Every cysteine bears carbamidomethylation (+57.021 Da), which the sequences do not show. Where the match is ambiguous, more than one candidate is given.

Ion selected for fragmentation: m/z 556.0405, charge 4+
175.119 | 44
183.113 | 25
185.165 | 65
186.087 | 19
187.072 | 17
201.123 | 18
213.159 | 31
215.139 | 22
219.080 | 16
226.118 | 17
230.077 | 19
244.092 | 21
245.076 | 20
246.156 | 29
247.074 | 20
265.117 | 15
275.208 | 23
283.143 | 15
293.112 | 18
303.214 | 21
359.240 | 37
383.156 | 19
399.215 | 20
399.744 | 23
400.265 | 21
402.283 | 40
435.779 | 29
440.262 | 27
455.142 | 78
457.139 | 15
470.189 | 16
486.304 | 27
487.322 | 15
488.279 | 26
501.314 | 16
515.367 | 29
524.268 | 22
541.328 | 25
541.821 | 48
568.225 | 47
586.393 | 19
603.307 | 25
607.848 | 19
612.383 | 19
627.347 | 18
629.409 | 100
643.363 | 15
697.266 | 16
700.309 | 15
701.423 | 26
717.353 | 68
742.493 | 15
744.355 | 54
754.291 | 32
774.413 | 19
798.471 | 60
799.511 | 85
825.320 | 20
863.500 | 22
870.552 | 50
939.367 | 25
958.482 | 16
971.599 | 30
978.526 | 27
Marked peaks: 275.21 y2 +KK, 701.42 y6, 798.47 y7 +P, 399.74 y7^2, 627.35 b6, 774.41 b7 +F
Potential peptides: {"VKVDGQFYELDEPPTLDKK": "good"}
PTMs: none | Elemental formula: C101H157N23O33 | Monoisotopic mass: 2220.1314 Da | Error: +0.7 ppm | Bonds covered: 5 of 18 | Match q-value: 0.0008 | Source protein: UvrABC system protein A (uvrA, Q5LRB1) | Location: 180-198 | Protein's organism: Ruegeria pomeroyi | Measured neutral mass: 2220.133 Da | Order not shown by the fragments: V1-Q6, Y8-E12, P14-D17

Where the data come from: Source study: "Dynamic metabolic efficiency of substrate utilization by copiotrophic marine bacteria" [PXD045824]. The study's record names Alteromonas macleodii and Ruegeria pomeroyi DSS-3. Sample conditions: strain: DSS-3; material: cells; medium: acetate. Digested with trypsin. Instrument = Orbitrap Fusion.